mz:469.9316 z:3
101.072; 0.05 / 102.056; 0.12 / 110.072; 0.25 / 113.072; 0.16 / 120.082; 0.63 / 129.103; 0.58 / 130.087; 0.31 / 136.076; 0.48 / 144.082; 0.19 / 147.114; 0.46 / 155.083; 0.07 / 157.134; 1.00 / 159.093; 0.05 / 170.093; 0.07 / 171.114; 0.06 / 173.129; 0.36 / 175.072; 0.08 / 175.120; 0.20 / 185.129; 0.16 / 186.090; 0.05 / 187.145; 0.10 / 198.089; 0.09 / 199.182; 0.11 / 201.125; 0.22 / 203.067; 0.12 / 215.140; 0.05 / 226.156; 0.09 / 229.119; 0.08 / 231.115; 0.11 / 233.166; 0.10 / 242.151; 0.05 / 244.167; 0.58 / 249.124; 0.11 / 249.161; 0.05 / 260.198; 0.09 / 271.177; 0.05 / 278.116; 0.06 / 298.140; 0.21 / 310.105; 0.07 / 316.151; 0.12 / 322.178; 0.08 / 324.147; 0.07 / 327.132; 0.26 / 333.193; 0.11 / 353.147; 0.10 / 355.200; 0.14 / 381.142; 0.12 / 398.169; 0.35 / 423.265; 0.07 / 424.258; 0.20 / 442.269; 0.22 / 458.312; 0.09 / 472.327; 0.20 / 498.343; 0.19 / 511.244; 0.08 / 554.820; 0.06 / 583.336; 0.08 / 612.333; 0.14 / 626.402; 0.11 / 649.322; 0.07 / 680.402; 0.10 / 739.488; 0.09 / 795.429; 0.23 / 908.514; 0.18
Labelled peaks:
* 102.056 = immonium E
* 129.103 = y1-H2O
* 130.087 = y1-NH3
* 136.076 = immonium Y
* 147.114 = y1
* 157.134 = a2
* 185.129 = b2
* 260.198 = y2
* 298.140 = internal-IDS-H2O
* 316.151 = internal-IDS
* 423.265 = y3
* 554.820 = y9++
* 612.333 = y10++
* 680.402 = y5
* 795.429 = y6
* 908.514 = y7
Putative peptide: AIDSLIDKEYLK
Confidence in the match: 0.99
PTMs: none; Mass error: +5.2 ppm; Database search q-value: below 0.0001; Organism: Candida albicans; Observed mass: 1406.773 Da

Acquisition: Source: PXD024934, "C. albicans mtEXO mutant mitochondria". Derived from Candida albicans. The sample: material: isolated mitochondria; extract: FASP trypsin digest. Enzyme: trypsin. Tandem mass spectra were obtained on LTQ Orbitrap Elite by means of HCD fragmentation.